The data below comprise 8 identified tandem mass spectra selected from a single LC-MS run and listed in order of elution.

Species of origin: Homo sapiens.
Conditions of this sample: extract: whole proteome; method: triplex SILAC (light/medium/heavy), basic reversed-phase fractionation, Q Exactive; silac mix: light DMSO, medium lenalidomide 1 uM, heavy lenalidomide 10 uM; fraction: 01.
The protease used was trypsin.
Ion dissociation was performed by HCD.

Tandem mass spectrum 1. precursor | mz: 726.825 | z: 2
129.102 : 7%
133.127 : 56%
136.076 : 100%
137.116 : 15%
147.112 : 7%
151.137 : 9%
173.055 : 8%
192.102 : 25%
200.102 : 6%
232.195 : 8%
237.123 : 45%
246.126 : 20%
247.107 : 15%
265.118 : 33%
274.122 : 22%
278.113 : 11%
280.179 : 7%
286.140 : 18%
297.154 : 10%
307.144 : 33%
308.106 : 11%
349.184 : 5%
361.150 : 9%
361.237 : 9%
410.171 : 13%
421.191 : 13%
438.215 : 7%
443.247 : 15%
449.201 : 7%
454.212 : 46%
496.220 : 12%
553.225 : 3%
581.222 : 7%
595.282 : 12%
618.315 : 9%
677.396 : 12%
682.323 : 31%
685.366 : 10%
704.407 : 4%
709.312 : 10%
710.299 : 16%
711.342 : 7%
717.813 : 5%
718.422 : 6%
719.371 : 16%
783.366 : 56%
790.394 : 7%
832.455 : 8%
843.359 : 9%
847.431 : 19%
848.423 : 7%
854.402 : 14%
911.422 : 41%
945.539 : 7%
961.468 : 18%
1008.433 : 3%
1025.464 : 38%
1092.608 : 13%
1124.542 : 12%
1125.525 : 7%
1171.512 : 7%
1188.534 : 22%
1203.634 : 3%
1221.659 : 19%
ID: YTYNGATSVM(ox)SSR, 0.99
Assignments:
129.102 : 7% [unassigned]
133.127 : 56% [unassigned]
136.076 : 100% [Imm-Y]
137.116 : 15% [unassigned]
147.112 : 7% [unassigned]
151.137 : 9% [unassigned]
173.055 : 8% [unassigned]
192.102 : 25% [unassigned]
200.102 : 6% [unassigned]
232.195 : 8% [unassigned]
237.123 : 45% [a2]
246.126 : 20% [unassigned]
247.107 : 15% [b2-H2O]
265.118 : 33% [b2]
274.122 : 22% [unassigned]
278.113 : 11% [int YN]
280.179 : 7% [unassigned]
286.140 : 18% [unassigned]
297.154 : 10% [unassigned]
307.144 : 33% [unassigned]
308.106 : 11% [unassigned]
349.184 : 5% [y3]
361.150 : 9% [unassigned]
361.237 : 9% [unassigned]
410.171 : 13% [b3-H2O]
421.191 : 13% [unassigned]
438.215 : 7% [unassigned]
443.247 : 15% [unassigned]
449.201 : 7% [unassigned]
454.212 : 46% [unassigned]
496.220 : 12% [y4]
553.225 : 3% [unassigned]
581.222 : 7% [unassigned]
595.282 : 12% [y5]
618.315 : 9% [y6-CH4SO]
677.396 : 12% [unassigned]
682.323 : 31% [y6]
685.366 : 10% [unassigned]
704.407 : 4% [unassigned]
709.312 : 10% [unassigned]
710.299 : 16% [unassigned]
711.342 : 7% [unassigned]
717.813 : 5% [parent-H2O²⁺]
718.422 : 6% [unassigned]
719.371 : 16% [y7-CH4SO]
783.366 : 56% [y7]
790.394 : 7% [unassigned]
832.455 : 8% [unassigned]
843.359 : 9% [unassigned]
847.431 : 19% [y9-CH4SO]
848.423 : 7% [unassigned]
854.402 : 14% [y8]
911.422 : 41% [y9]
945.539 : 7% [unassigned]
961.468 : 18% [y10-CH4SO]
1008.433 : 3% [y10-NH3]
1025.464 : 38% [y10]
1092.608 : 13% [unassigned]
1124.542 : 12% [unassigned]
1125.525 : 7% [unassigned]
1171.512 : 7% [y11-NH3]
1188.534 : 22% [y11]
1203.634 : 3% [unassigned]
1221.659 : 19% [unassigned]

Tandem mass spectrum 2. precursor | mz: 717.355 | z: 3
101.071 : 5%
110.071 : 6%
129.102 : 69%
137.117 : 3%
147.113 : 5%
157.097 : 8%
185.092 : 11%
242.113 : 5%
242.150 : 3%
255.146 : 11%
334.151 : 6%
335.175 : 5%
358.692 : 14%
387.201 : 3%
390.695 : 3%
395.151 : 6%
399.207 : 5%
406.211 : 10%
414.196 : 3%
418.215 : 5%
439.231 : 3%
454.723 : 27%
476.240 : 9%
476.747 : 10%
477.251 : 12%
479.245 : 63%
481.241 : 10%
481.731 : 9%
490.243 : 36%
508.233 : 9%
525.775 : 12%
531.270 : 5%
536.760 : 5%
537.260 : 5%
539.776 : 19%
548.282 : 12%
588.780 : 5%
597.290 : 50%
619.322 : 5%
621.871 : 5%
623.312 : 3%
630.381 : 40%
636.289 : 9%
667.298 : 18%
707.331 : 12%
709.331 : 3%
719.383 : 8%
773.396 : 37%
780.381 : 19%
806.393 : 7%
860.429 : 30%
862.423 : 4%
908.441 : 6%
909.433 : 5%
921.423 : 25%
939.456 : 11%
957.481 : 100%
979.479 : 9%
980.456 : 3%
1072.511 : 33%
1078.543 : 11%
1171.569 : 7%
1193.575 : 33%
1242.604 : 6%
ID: GSKPC(cam)HIQAVDPSGPAAAAGMK, 0.99
Assignments:
101.071 : 5% [Imm-Q]
110.071 : 6% [Imm-H]
129.102 : 69% [y1-H2O]
137.117 : 3% [unassigned]
147.113 : 5% [y1]
157.097 : 8% [int PS-CO]
185.092 : 11% [int PS]
242.113 : 5% [int PSG]
242.150 : 3% [int IQ]
255.146 : 11% [b3-H2O]
334.151 : 6% [b6²⁺]
335.175 : 5% [y3]
358.692 : 14% [y8²⁺]
387.201 : 3% [y9²⁺]
390.695 : 3% [b7²⁺]
395.151 : 6% [int PC(cam)H]
399.207 : 5% [unassigned]
406.211 : 10% [y4]
414.196 : 3% [int QAVD]
418.215 : 5% [unassigned]
439.231 : 3% [int PAAAAG]
454.723 : 27% [b8²⁺]
476.240 : 9% [unassigned]
476.747 : 10% [unassigned]
477.251 : 12% [y5]
479.245 : 63% [y11²⁺]
481.241 : 10% [b9-H2O²⁺]
481.731 : 9% [b9-NH3²⁺]
490.243 : 36% [b9²⁺]
508.233 : 9% [int PC(cam)HI]
525.775 : 12% [unassigned]
531.270 : 5% [b10-NH3²⁺]
536.760 : 5% [y12²⁺]
537.260 : 5% [y12²⁺ M+1]
539.776 : 19% [b10²⁺]
548.282 : 12% [y6]
588.780 : 5% [b11-NH3²⁺]
597.290 : 50% [b11²⁺]
619.322 : 5% [y7]
621.871 : 5% [unassigned]
623.312 : 3% [unassigned]
630.381 : 40% [unassigned]
636.289 : 9% [int PC(cam)HIQ]
667.298 : 18% [b6]
707.331 : 12% [int PC(cam)HIQA]
709.331 : 3% [b14-NH3²⁺]
719.383 : 8% [unassigned]
773.396 : 37% [y9]
780.381 : 19% [b7]
806.393 : 7% [unassigned]
860.429 : 30% [y10]
862.423 : 4% [unassigned]
908.441 : 6% [b8]
909.433 : 5% [unassigned]
921.423 : 25% [unassigned]
939.456 : 11% [y19²⁺]
957.481 : 100% [y11]
979.479 : 9% [b9]
980.456 : 3% [unassigned]
1072.511 : 33% [y12]
1078.543 : 11% [b10]
1171.569 : 7% [y13]
1193.575 : 33% [b11]
1242.604 : 6% [y14]

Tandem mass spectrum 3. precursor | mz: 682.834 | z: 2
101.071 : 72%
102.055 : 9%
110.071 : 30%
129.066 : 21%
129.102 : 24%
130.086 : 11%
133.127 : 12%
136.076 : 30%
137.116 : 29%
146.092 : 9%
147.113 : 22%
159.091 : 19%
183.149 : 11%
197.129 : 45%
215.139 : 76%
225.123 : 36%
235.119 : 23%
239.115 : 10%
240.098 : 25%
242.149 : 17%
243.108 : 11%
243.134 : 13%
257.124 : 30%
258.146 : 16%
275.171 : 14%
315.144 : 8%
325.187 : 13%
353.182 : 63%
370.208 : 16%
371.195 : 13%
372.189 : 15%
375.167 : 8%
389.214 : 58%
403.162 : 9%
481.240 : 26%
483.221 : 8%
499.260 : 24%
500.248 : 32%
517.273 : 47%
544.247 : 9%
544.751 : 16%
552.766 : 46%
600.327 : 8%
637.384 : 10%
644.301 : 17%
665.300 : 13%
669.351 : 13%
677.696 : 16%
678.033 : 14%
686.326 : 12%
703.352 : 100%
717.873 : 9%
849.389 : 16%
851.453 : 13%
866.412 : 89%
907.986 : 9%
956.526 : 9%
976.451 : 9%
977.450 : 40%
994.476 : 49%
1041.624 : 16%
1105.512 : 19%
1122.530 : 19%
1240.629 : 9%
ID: ELQQYWQNQK, 0.99
Assignments:
101.071 : 72% [Imm-Q]
102.055 : 9% [a1]
110.071 : 30% [unassigned]
129.066 : 21% [unassigned]
129.102 : 24% [y1-H2O]
130.086 : 11% [y1-NH3]
133.127 : 12% [unassigned]
136.076 : 30% [Imm-Y]
137.116 : 29% [unassigned]
146.092 : 9% [unassigned]
147.113 : 22% [y1]
159.091 : 19% [Imm-W]
183.149 : 11% [unassigned]
197.129 : 45% [unassigned]
215.139 : 76% [a2]
225.123 : 36% [b2-H2O]
235.119 : 23% [unassigned]
239.115 : 10% [unassigned]
240.098 : 25% [unassigned]
242.149 : 17% [int LQ]
243.108 : 11% [int QN]
243.134 : 13% [b2]
257.124 : 30% [int QQ]
258.146 : 16% [y2-NH3]
275.171 : 14% [y2]
315.144 : 8% [int WQ]
325.187 : 13% [unassigned]
353.182 : 63% [b3-H2O]
370.208 : 16% [int LQQ]
371.195 : 13% [b3]
372.189 : 15% [y3-NH3]
375.167 : 8% [unassigned]
389.214 : 58% [y3]
403.162 : 9% [unassigned]
481.240 : 26% [b4-H2O]
483.221 : 8% [unassigned]
499.260 : 24% [y4-H2O]
500.248 : 32% [y4-NH3]
517.273 : 47% [y4]
544.247 : 9% [unassigned]
544.751 : 16% [unassigned]
552.766 : 46% [unassigned]
600.327 : 8% [unassigned]
637.384 : 10% [unassigned]
644.301 : 17% [b5-H2O]
665.300 : 13% [unassigned]
669.351 : 13% [unassigned]
677.696 : 16% [unassigned]
678.033 : 14% [unassigned]
686.326 : 12% [y5-NH3]
703.352 : 100% [y5]
717.873 : 9% [unassigned]
849.389 : 16% [y6-NH3]
851.453 : 13% [unassigned]
866.412 : 89% [y6]
907.986 : 9% [unassigned]
956.526 : 9% [unassigned]
976.451 : 9% [b7]
977.450 : 40% [y7-NH3]
994.476 : 49% [y7]
1041.624 : 16% [unassigned]
1105.512 : 19% [y8-NH3]
1122.530 : 19% [y8]
1240.629 : 9% [unassigned]

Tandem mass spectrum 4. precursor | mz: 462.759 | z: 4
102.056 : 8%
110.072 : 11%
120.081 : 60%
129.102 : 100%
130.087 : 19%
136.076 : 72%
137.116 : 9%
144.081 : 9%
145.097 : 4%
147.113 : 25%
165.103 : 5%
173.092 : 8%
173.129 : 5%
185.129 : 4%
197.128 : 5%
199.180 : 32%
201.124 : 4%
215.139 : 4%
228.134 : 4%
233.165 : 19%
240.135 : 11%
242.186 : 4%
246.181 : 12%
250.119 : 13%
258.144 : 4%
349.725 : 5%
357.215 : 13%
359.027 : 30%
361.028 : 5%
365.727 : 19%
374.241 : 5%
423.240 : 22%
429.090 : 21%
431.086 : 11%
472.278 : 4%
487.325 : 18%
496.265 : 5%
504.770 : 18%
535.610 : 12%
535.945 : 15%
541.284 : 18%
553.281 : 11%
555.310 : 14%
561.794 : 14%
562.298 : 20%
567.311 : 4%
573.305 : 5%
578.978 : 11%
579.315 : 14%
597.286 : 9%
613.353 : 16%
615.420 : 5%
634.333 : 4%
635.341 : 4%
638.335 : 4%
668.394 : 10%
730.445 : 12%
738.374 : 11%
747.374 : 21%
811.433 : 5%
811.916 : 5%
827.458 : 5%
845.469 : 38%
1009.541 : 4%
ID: LLKEEINYDDKLQVK, 0.99
Assignments:
102.056 : 8% [Imm-E]
110.072 : 11% [unassigned]
120.081 : 60% [unassigned]
129.102 : 100% [y1-H2O]
130.087 : 19% [y1-NH3]
136.076 : 72% [Imm-Y]
137.116 : 9% [unassigned]
144.081 : 9% [unassigned]
145.097 : 4% [unassigned]
147.113 : 25% [y1]
165.103 : 5% [unassigned]
173.092 : 8% [unassigned]
173.129 : 5% [unassigned]
185.129 : 4% [unassigned]
197.128 : 5% [unassigned]
199.180 : 32% [a2]
201.124 : 4% [unassigned]
215.139 : 4% [unassigned]
228.134 : 4% [int IN]
233.165 : 19% [unassigned]
240.135 : 11% [int KE-H2O]
242.186 : 4% [int LK]
246.181 : 12% [y2]
250.119 : 13% [unassigned]
258.144 : 4% [int KE]
349.725 : 5% [unassigned]
357.215 : 13% [y3-NH3]
359.027 : 30% [unassigned]
361.028 : 5% [unassigned]
365.727 : 19% [y6²⁺]
374.241 : 5% [y3]
423.240 : 22% [y7²⁺]
429.090 : 21% [unassigned]
431.086 : 11% [unassigned]
472.278 : 4% [unassigned]
487.325 : 18% [y4]
496.265 : 5% [y8-NH3²⁺]
504.770 : 18% [y8²⁺]
535.610 : 12% [unassigned]
535.945 : 15% [unassigned]
541.284 : 18% [y13³⁺]
553.281 : 11% [y9-NH3²⁺]
555.310 : 14% [unassigned]
561.794 : 14% [y9²⁺]
562.298 : 20% [unassigned]
567.311 : 4% [unassigned]
573.305 : 5% [unassigned]
578.978 : 11% [y14³⁺]
579.315 : 14% [y14³⁺ M+1]
597.286 : 9% [unassigned]
613.353 : 16% [b5]
615.420 : 5% [y5]
634.333 : 4% [unassigned]
635.341 : 4% [unassigned]
638.335 : 4% [unassigned]
668.394 : 10% [unassigned]
730.445 : 12% [y6]
738.374 : 11% [y12-H2O²⁺]
747.374 : 21% [y12²⁺]
811.433 : 5% [y13²⁺]
811.916 : 5% [unassigned]
827.458 : 5% [y7-H2O]
845.469 : 38% [y7]
1009.541 : 4% [unassigned]

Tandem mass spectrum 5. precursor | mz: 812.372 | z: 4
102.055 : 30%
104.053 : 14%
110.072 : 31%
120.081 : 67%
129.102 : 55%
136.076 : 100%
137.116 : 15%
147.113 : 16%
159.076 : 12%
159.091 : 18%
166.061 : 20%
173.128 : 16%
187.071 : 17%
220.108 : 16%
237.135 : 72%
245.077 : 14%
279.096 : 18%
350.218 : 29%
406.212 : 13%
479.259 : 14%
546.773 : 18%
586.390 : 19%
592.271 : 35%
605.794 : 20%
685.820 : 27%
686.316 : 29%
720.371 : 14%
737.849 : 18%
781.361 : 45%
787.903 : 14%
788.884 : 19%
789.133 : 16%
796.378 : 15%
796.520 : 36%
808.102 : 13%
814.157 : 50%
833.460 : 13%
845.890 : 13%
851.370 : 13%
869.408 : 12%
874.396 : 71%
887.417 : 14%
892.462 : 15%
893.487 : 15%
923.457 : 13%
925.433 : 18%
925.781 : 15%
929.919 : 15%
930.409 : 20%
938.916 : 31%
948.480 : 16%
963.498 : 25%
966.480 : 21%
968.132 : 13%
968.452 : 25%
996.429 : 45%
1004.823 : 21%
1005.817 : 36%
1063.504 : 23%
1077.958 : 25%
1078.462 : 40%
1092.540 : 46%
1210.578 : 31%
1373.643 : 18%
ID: KLKEMFDAEYDEGESTYFDDLKGEMQK, 0.99
Assignments:
102.055 : 30% [Imm-E]
104.053 : 14% [Imm-M]
110.072 : 31% [unassigned]
120.081 : 67% [Imm-F]
129.102 : 55% [y1-H2O]
136.076 : 100% [Imm-Y]
137.116 : 15% [unassigned]
147.113 : 16% [y1]
159.076 : 12% [int DA-CO]
159.091 : 18% [unassigned]
166.061 : 20% [unassigned]
173.128 : 16% [unassigned]
187.071 : 17% [int DA]
220.108 : 16% [unassigned]
237.135 : 72% [unassigned]
245.077 : 14% [int DE]
279.096 : 18% [int YD]
350.218 : 29% [unassigned]
406.212 : 13% [y3]
479.259 : 14% [unassigned]
546.773 : 18% [b9²⁺]
586.390 : 19% [unassigned]
592.271 : 35% [y5]
605.794 : 20% [y10²⁺]
685.820 : 27% [b11²⁺]
686.316 : 29% [b11²⁺ M+1]
720.371 : 14% [y6]
737.849 : 18% [y12²⁺]
781.361 : 45% [y13²⁺]
787.903 : 14% [unassigned]
788.884 : 19% [unassigned]
789.133 : 16% [unassigned]
796.378 : 15% [unassigned]
796.520 : 36% [unassigned]
808.102 : 13% [parent-NH3⁴⁺]
814.157 : 50% [unassigned]
833.460 : 13% [y7]
845.890 : 13% [y14²⁺]
851.370 : 13% [unassigned]
869.408 : 12% [unassigned]
874.396 : 71% [y15²⁺]
887.417 : 14% [unassigned]
892.462 : 15% [b7]
893.487 : 15% [unassigned]
923.457 : 13% [unassigned]
925.433 : 18% [unassigned]
925.781 : 15% [unassigned]
929.919 : 15% [y16-H2O²⁺]
930.409 : 20% [y16-NH3²⁺]
938.916 : 31% [y16²⁺]
948.480 : 16% [y8]
963.498 : 25% [b8]
966.480 : 21% [unassigned]
968.132 : 13% [unassigned]
968.452 : 25% [unassigned]
996.429 : 45% [y17²⁺]
1004.823 : 21% [unassigned]
1005.817 : 36% [unassigned]
1063.504 : 23% [y9]
1077.958 : 25% [y18²⁺]
1078.462 : 40% [y18²⁺ M+1]
1092.540 : 46% [b9]
1210.578 : 31% [y10]
1373.643 : 18% [y11]

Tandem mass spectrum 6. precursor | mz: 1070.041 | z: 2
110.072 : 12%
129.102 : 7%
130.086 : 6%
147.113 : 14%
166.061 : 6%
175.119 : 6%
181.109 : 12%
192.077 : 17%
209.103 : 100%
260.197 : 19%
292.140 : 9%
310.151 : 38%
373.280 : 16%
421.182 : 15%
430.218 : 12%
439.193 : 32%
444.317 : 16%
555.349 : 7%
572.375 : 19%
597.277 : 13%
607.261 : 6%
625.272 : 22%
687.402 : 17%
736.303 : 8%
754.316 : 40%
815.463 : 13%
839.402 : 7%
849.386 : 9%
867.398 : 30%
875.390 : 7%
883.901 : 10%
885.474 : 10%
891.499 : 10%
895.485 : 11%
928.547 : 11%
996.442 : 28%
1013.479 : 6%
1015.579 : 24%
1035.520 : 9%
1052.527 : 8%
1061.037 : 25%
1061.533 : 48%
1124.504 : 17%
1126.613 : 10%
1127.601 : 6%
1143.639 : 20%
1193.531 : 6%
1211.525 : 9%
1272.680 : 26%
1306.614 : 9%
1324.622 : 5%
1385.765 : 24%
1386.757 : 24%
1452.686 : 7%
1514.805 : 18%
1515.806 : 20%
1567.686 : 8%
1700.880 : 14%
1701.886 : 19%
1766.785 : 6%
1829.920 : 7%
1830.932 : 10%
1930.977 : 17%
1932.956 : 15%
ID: AHTEWELEQSLQDQALLK, 0.99
Assignments:
110.072 : 12% [Imm-H]
129.102 : 7% [y1-H2O]
130.086 : 6% [y1-NH3]
147.113 : 14% [y1]
166.061 : 6% [unassigned]
175.119 : 6% [unassigned]
181.109 : 12% [a2]
192.077 : 17% [unassigned]
209.103 : 100% [b2]
260.197 : 19% [y2]
292.140 : 9% [b3-H2O]
310.151 : 38% [b3]
373.280 : 16% [y3]
421.182 : 15% [b4-H2O]
430.218 : 12% [unassigned]
439.193 : 32% [b4]
444.317 : 16% [y4]
555.349 : 7% [y5-NH3]
572.375 : 19% [y5]
597.277 : 13% [a5]
607.261 : 6% [b5-H2O]
625.272 : 22% [b5]
687.402 : 17% [y6]
736.303 : 8% [b6-H2O]
754.316 : 40% [b6]
815.463 : 13% [y7]
839.402 : 7% [a7]
849.386 : 9% [b7-H2O]
867.398 : 30% [b7]
875.390 : 7% [b15-NH3²⁺]
883.901 : 10% [b15²⁺]
885.474 : 10% [unassigned]
891.499 : 10% [unassigned]
895.485 : 11% [unassigned]
928.547 : 11% [y8]
996.442 : 28% [b8]
1013.479 : 6% [unassigned]
1015.579 : 24% [y9]
1035.520 : 9% [unassigned]
1052.527 : 8% [unassigned]
1061.037 : 25% [parent-H2O²⁺]
1061.533 : 48% [parent-NH3²⁺]
1124.504 : 17% [b9]
1126.613 : 10% [y10-NH3]
1127.601 : 6% [unassigned]
1143.639 : 20% [y10]
1193.531 : 6% [b10-H2O]
1211.525 : 9% [b10]
1272.680 : 26% [y11]
1306.614 : 9% [b11-H2O]
1324.622 : 5% [b11]
1385.765 : 24% [y12]
1386.757 : 24% [y12 M+1]
1452.686 : 7% [b12]
1514.805 : 18% [y13]
1515.806 : 20% [y13 M+1]
1567.686 : 8% [b13]
1700.880 : 14% [y14]
1701.886 : 19% [y14 M+1]
1766.785 : 6% [b15]
1829.920 : 7% [y15]
1830.932 : 10% [y15 M+1]
1930.977 : 17% [y16]
1932.956 : 15% [unassigned]

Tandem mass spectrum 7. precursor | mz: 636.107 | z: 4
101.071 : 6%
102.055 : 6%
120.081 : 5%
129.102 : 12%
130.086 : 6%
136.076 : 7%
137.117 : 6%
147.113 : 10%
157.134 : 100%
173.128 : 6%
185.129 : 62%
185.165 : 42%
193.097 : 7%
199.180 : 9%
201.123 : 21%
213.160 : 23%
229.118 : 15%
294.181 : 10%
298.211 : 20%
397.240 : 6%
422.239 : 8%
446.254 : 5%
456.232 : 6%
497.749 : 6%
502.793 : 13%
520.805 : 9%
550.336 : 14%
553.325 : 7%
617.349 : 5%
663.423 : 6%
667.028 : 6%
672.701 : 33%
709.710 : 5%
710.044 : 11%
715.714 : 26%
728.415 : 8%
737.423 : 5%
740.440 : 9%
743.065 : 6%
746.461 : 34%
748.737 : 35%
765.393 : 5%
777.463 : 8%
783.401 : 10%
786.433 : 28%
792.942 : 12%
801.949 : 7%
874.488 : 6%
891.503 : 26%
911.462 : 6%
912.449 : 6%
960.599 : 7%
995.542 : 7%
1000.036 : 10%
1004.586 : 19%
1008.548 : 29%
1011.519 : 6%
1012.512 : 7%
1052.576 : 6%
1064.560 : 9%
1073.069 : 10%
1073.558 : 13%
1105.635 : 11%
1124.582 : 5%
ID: ALIVEPSRELAEQTLNNIKQFK, 0.99
Assignments:
101.071 : 6% [Imm-Q]
102.055 : 6% [Imm-E]
120.081 : 5% [Imm-F]
129.102 : 12% [y1-H2O]
130.086 : 6% [y1-NH3]
136.076 : 7% [unassigned]
137.117 : 6% [unassigned]
147.113 : 10% [y1]
157.134 : 100% [a2]
173.128 : 6% [unassigned]
185.129 : 62% [b2]
185.165 : 42% [int IV-CO]
193.097 : 7% [unassigned]
199.180 : 9% [unassigned]
201.123 : 21% [int VE-CO]
213.160 : 23% [int IV]
229.118 : 15% [int VE]
294.181 : 10% [y2]
298.211 : 20% [b3]
397.240 : 6% [unassigned]
422.239 : 8% [y3]
446.254 : 5% [y7²⁺]
456.232 : 6% [unassigned]
497.749 : 6% [unassigned]
502.793 : 13% [y8²⁺]
520.805 : 9% [unassigned]
550.336 : 14% [y4]
553.325 : 7% [y9²⁺]
617.349 : 5% [y10²⁺]
663.423 : 6% [y5]
667.028 : 6% [unassigned]
672.701 : 33% [y17³⁺]
709.710 : 5% [unassigned]
710.044 : 11% [unassigned]
715.714 : 26% [y18³⁺]
728.415 : 8% [unassigned]
737.423 : 5% [unassigned]
740.440 : 9% [unassigned]
743.065 : 6% [unassigned]
746.461 : 34% [unassigned]
748.737 : 35% [y19³⁺]
765.393 : 5% [unassigned]
777.463 : 8% [y6]
783.401 : 10% [unassigned]
786.433 : 28% [y20³⁺]
792.942 : 12% [unassigned]
801.949 : 7% [unassigned]
874.488 : 6% [unassigned]
891.503 : 26% [y7]
911.462 : 6% [unassigned]
912.449 : 6% [unassigned]
960.599 : 7% [unassigned]
995.542 : 7% [unassigned]
1000.036 : 10% [y17-NH3²⁺]
1004.586 : 19% [y8]
1008.548 : 29% [y17²⁺]
1011.519 : 6% [unassigned]
1012.512 : 7% [unassigned]
1052.576 : 6% [unassigned]
1064.560 : 9% [y18-NH3²⁺]
1073.069 : 10% [y18²⁺]
1073.558 : 13% [unassigned]
1105.635 : 11% [y9]
1124.582 : 5% [unassigned]

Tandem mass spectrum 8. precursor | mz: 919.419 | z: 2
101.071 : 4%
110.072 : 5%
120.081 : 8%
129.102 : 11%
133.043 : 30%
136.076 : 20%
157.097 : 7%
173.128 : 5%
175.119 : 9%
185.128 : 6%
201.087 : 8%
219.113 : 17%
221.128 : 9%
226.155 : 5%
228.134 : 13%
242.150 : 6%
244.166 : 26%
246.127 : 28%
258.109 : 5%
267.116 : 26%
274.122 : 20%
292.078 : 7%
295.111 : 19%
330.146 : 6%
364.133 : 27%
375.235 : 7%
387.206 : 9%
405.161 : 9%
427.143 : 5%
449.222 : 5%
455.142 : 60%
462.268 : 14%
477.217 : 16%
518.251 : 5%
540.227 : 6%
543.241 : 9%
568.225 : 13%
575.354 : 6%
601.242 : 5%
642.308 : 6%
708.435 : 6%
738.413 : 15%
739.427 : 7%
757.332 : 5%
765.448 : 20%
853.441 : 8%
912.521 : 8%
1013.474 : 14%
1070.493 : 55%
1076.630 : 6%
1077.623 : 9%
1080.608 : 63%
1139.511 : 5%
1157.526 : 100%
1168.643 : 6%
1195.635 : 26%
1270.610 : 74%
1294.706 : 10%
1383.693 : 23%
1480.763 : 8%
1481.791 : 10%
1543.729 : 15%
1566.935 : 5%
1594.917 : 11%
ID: YMC(cam)ILSGC(cam)DYLSSLR, 0.99
Assignments:
101.071 : 4% [unassigned]
110.072 : 5% [unassigned]
120.081 : 8% [unassigned]
129.102 : 11% [unassigned]
133.043 : 30% [Imm-C(cam)]
136.076 : 20% [Imm-Y]
157.097 : 7% [unassigned]
173.128 : 5% [unassigned]
175.119 : 9% [y1]
185.128 : 6% [unassigned]
201.087 : 8% [unassigned]
219.113 : 17% [unassigned]
221.128 : 9% [unassigned]
226.155 : 5% [unassigned]
228.134 : 13% [unassigned]
242.150 : 6% [unassigned]
244.166 : 26% [unassigned]
246.127 : 28% [int C(cam)I-CO]
258.109 : 5% [unassigned]
267.116 : 26% [a2]
274.122 : 20% [int C(cam)I]
292.078 : 7% [int MC(cam)]
295.111 : 19% [b2]
330.146 : 6% [unassigned]
364.133 : 27% [unassigned]
375.235 : 7% [y3]
387.206 : 9% [int C(cam)IL]
405.161 : 9% [int MC(cam)I]
427.143 : 5% [a3]
449.222 : 5% [unassigned]
455.142 : 60% [b3]
462.268 : 14% [y4]
477.217 : 16% [unassigned]
518.251 : 5% [unassigned]
540.227 : 6% [unassigned]
543.241 : 9% [unassigned]
568.225 : 13% [b4]
575.354 : 6% [y5]
601.242 : 5% [unassigned]
642.308 : 6% [unassigned]
708.435 : 6% [unassigned]
738.413 : 15% [y6]
739.427 : 7% [unassigned]
757.332 : 5% [unassigned]
765.448 : 20% [unassigned]
853.441 : 8% [y7]
912.521 : 8% [unassigned]
1013.474 : 14% [y8]
1070.493 : 55% [y9]
1076.630 : 6% [unassigned]
1077.623 : 9% [unassigned]
1080.608 : 63% [unassigned]
1139.511 : 5% [y10-H2O]
1157.526 : 100% [y10]
1168.643 : 6% [unassigned]
1195.635 : 26% [unassigned]
1270.610 : 74% [y11]
1294.706 : 10% [unassigned]
1383.693 : 23% [y12]
1480.763 : 8% [unassigned]
1481.791 : 10% [unassigned]
1543.729 : 15% [y13]
1566.935 : 5% [unassigned]
1594.917 : 11% [unassigned]